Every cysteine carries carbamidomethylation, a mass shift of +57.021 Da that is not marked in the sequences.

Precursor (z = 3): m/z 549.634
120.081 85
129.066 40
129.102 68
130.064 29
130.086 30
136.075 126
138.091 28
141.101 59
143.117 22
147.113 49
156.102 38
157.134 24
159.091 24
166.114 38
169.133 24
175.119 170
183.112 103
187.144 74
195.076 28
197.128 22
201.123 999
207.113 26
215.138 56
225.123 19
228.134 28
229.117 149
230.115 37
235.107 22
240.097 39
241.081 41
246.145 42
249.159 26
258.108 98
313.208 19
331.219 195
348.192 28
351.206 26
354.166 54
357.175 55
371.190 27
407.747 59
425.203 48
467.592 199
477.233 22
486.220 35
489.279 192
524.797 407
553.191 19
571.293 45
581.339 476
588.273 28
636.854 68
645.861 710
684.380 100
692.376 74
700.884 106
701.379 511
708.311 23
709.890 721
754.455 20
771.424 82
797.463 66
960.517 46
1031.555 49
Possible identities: {"DLQEIAYILQERR": "very strong, 99%"}
Formula: C72H119N21O23
Calculated mass: 1645.8788 Da
Share of listed intensity explained: 79%
Cleavages seen: 9 of 12
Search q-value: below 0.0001
Protein's organism: Bacillus atrophaeus
Observed mass: 1645.880 Da
Ion assignments: {"a2": 201.123, "y11 2+": 709.890, "y10 2+": 645.861, "y11-NH3 2+": 701.379, "y9 2+": 581.339, "y8 2+": 524.797, "y2": 331.219, "y7 2+": 489.279, "y1": 175.119, "b2": 229.117, "Imm-Y": 136.075, "y11-H2O 2+": 700.884, "y5-NH3": 684.380, "internal-QE": 258.108, "y10-H2O 2+": 636.854, "y6-NH3": 797.463, "y6 2+": 407.747, "b3": 357.175, "y8-NH3": 1031.555, "y7-NH3": 960.517, "y4-NH3": 571.293, "internal-QE-H2O": 240.097, "y2 2+": 166.114, "internal-QE-CO": 230.115, "b4": 486.220, "internal-IAY": 348.192, "internal-LQE": 371.190, "internal-AY-CO": 207.113, "y5 2+": 351.206, "internal-AY": 235.107, "internal-EIAY": 477.233, "y2-H2O": 313.208}

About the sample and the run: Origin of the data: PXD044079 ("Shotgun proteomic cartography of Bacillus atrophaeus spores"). Origin (species): Bacillus atrophaeus ATCC 9372. The sample: strain: ATCC 9372; material: spores; extract: SDS-PAGE single band, trypsin digest. The digest was prepared with trypsin. Recorded on Q Exactive HF.